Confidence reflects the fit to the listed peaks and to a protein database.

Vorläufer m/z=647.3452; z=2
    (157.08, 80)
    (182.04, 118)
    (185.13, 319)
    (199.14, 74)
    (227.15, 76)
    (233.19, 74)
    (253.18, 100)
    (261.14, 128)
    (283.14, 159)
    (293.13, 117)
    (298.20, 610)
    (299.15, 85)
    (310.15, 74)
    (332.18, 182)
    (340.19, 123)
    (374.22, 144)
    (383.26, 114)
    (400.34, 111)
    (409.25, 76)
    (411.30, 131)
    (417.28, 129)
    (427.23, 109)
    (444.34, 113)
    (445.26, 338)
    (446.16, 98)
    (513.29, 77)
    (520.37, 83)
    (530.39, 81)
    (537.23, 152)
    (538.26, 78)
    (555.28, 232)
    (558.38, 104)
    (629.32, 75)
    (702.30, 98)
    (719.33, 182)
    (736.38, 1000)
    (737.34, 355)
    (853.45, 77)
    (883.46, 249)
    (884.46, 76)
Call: IALLFPGQGSQY
Probability: 99%
Formula: C61H92N14O17
Calculated mass: 1292.6765 Da
Explained intensity: 55%
Backbone bonds with an ion: 6 of 11
Observed mass: 1292.676 Da
Peptide ends: one end was not made by the enzyme
Residues the ladder does not order: I1-A2, P6-S10
Annotation: y1+ = 182.04, y2+ = 310.15, y7+ = 736.38, y8+ = 883.46, b2+ = 185.13, b3+ = 298.20, b4+ = 411.30, b5+ = 558.38, y2-NH3+ = 293.13, y7-NH3+ = 719.33, a2+ = 157.08, a4+ = 383.26, a5+ = 530.39, y7+ isotope = 737.34, y8+ isotope = 884.46

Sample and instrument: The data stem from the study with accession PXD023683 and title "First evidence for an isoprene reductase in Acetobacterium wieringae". Recorded for this sample: organism: enrichment culture (Acetobacterium wieringae and Comamonas sp.); material: cells; medium: H2/bicarbonate minimal medium; treatment: isoprene; time: 10 days. Peptides were generated by digestion with trypsin. Mass spectrometer Orbitrap Fusion Lumos, fragmentation HCD. Expect fragment mass errors of up to 0.5 m/z.